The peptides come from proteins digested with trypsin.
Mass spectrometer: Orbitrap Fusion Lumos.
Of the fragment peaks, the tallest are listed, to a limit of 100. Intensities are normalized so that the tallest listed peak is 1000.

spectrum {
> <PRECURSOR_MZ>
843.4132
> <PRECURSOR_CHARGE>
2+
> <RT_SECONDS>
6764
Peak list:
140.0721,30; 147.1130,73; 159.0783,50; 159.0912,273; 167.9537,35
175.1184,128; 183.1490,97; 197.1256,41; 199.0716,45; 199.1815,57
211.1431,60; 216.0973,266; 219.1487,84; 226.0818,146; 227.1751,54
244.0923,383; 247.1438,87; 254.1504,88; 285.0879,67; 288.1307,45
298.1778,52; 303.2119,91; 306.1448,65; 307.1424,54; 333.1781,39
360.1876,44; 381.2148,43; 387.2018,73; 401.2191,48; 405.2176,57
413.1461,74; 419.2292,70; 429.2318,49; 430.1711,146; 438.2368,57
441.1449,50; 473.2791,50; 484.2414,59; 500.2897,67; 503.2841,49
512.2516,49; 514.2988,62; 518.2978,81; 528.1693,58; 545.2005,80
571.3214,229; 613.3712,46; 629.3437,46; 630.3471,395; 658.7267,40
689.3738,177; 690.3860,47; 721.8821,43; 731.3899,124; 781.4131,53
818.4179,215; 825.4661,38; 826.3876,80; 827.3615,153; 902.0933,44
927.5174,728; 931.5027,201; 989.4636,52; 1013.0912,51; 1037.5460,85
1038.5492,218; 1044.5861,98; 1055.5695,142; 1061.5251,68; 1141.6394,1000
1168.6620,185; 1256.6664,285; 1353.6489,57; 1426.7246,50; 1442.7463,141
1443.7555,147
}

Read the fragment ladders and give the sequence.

With m/z 843.4132 and charge 2+, the precursor has a neutral mass of 1684.812 Da.

Reading from the C-terminal end, the y series starts at water plus a proton (19.018):
y1 175.1184: +156.1006 = R
y2 303.2119: +128.0935 = K
y(n) 689.3738: +386.1619 = residues left unassigned
y(n) 818.4179: +129.0441 = E
y(n) 931.5027: +113.0848 = L/I
y(n) 1044.5861: +113.0834 = L/I
y(n) 1141.6394: +97.0533 = P
y(n) 1256.6664: +115.0270 = D
y(n) 1442.7463: +186.0799 = W
From the last y ion to the intact peptide (MH+): 243.07 = a gap consistent with D + Q, or E + N

b ions, from the N-terminus, starting at a proton (1.007):
b2 244.0923: +243.0850 = a gap consistent with D + Q, or E + N, or G + W
b3 430.1711: +186.0788 = W
b4 545.2005: +115.0294 = D

From these steps alone: [243.0850]WDPLLE[386.1619]KR. Any L could be I.

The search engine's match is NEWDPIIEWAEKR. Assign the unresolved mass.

NE weighs 243.086, for the gap of 243.0850.
WAE weighs 386.159, for the gap of 386.1619.
Whole peptide: calculated 1684.821 Da, measured 1684.812.

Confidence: 0.99
Assigned peaks:
159.09: immonium W
175.12: y1
183.15: int PI-CO
199.18: int II-CO
211.14: int PI
216.10: a2
226.08: b2-H2O
227.18: int II
244.09: b2
303.21: y2
413.15: b3-NH3
430.17: b3
512.25: int WDPI
528.17: b4-NH3
545.20: b4
571.32: y9++
689.37: y5
721.88: y11++
818.42: y6
931.50: y7
1044.59: y8
1141.64: y9
1256.67: y10
1442.75: y11
1443.76: y11 13C
Another precursor seems to contribute: VFGTLLQPVTPSLADK, charge 2, m/z 843.47; its peaks: y1 147.11, b2 247.14, y3 333.18, b4 405.22, b5 518.30, y6 630.35, y7 731.39, y9 927.52, y10 1055.57, y11 1168.66